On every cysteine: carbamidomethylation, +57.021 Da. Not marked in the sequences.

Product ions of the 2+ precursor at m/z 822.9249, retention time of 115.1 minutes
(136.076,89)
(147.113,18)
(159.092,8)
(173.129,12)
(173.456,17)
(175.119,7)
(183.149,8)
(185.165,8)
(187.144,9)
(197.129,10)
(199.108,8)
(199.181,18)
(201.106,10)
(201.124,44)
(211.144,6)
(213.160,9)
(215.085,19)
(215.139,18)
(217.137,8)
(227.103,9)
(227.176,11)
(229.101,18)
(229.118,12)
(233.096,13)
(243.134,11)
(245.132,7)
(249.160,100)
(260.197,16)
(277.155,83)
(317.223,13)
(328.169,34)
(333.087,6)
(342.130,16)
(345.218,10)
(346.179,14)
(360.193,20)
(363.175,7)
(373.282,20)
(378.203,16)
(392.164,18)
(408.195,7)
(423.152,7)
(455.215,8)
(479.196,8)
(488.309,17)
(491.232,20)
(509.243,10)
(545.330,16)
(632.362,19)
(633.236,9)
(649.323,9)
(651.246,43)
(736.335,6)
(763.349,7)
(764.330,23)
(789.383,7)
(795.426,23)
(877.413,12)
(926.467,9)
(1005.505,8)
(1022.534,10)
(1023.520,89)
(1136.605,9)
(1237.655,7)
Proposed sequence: YLMTLPMYSGN(deam)ILK (confident, 99%)
Mods: deamidation on N11
Calculated monoisotopic mass: 1643.8303 Da
Intensity explained: 77%
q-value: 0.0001
Fragment assignments: 136.076 Imm-Y, 147.113 y1, 183.149 int(LP-CO), 187.144 int(TL-CO), 197.129 int(TL-H2O), 199.181 int(IL-CO), 201.106 int(PM-CO), 201.124 int(N(deam)I-CO), 211.144 int(LP), 215.085 int(MT-H2O), 215.139 int(TL), 217.137 int(LM-CO), 227.176 int(IL), 229.101 int(PM), 229.118 int(N(deam)I), 233.096 int(MT), 245.132 int(LM), 249.160 a2, 260.197 y2, 277.155 b2, 328.169 int(LMT-H2O), 346.179 int(LMT), 373.282 y3, 392.164 int(PMY), 408.195 b3, 423.152 int(YSGN(deam)), 479.196 int(PMYS), 488.309 y4, 491.232 b4-H2O, 509.243 b4, 545.330 y5, 632.362 y6, 651.246 int(PMYSGN(deam)), 795.426 y7, 926.467 y8, 1005.505 y9-H2O, 1023.520 y9, 1136.605 y10, 1237.655 y11

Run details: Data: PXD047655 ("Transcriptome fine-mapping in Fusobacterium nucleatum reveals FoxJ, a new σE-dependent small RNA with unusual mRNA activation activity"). The sample material stems from Fusobacterium nucleatum subsp. nucleatum ATCC 23726. Conditions of this sample: strain: ATCC 23726; material: cells; genome: NZ_CP028109.1. The enzyme used for digestion was trypsin. Fragmentation: HCD; instrument: Orbitrap Fusion.